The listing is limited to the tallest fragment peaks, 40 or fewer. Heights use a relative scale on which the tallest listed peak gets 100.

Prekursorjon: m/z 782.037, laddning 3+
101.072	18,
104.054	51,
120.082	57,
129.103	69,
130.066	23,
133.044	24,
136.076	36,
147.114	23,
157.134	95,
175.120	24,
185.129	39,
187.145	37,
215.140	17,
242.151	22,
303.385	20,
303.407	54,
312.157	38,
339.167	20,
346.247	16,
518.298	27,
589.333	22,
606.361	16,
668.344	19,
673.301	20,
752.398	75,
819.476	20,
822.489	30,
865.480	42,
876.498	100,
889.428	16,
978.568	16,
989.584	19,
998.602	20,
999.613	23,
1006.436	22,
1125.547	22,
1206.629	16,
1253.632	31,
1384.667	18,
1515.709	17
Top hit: ALGGGC[Carbamidomethyl]ELAMMC[Carbamidomethyl]DIIYAGDKAK
Reliability: 99%
Mods: carbamidomethylation on C6 and carbamidomethylation on C12 | Chemical formula: C98H162N26O32S4 | Theoretical neutral mass: 2343.0731 Da | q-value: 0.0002 | Source protein: Probable enoyl-CoA hydratase, mitochondrial (Echs1, Q7JR58) | Taxon: Drosophila melanogaster | Measured neutral mass: 2343.089 Da | Specificity: one end was not made by the enzyme | Order not shown by the fragments: A1-L2, G4-A9, C12-D13, G18-D19, K20-A21
Explained peaks:
- y1, 147.114
- y3, 346.247
- y5, 518.298
- y6, 589.333
- y7, 752.398
- y8, 865.480
- y9, 978.568
- y11, 1253.632
- y12, 1384.667
- y13, 1515.709
- b2, 185.129
- b3, 242.151
- y1-H2O, 129.103
- a2, 157.134
- Imm-M, 104.054
- Imm-C(cam), 133.044
- Imm-Y, 136.076

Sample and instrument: Organism: Drosophila melanogaster. Protease: trypsin. Dissociation method: HCD.